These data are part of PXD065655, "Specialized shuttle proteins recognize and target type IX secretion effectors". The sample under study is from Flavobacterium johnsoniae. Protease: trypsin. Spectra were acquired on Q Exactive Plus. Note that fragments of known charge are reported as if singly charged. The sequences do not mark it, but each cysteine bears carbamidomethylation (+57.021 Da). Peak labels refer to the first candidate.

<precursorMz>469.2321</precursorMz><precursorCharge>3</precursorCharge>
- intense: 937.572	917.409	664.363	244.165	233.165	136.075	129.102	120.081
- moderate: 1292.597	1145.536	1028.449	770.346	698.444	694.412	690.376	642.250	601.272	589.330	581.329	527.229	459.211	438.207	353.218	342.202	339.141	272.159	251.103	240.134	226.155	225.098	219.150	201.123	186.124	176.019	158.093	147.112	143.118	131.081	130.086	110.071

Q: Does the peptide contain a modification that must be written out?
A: No, there is none to report.

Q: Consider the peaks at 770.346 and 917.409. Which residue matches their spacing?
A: The gap comes to 147.063. The residue that fits is phenylalanine (F), residue mass 147.068.

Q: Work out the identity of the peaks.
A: 147.112 y1; 527.229 y4; 642.250 y5; 770.346 y6; 917.409 y7; 459.211 y7++; 1145.536 y9; 1292.597 y10; 129.102 y1-H2O; 130.086 y1-NH3; 186.124 y2-H2O; 1028.449 y8-H2O; 233.165 a2; 120.081 immonium F; 136.075 immonium Y

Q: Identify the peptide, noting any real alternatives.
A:
1. LFVEFKDCYGK | 0.99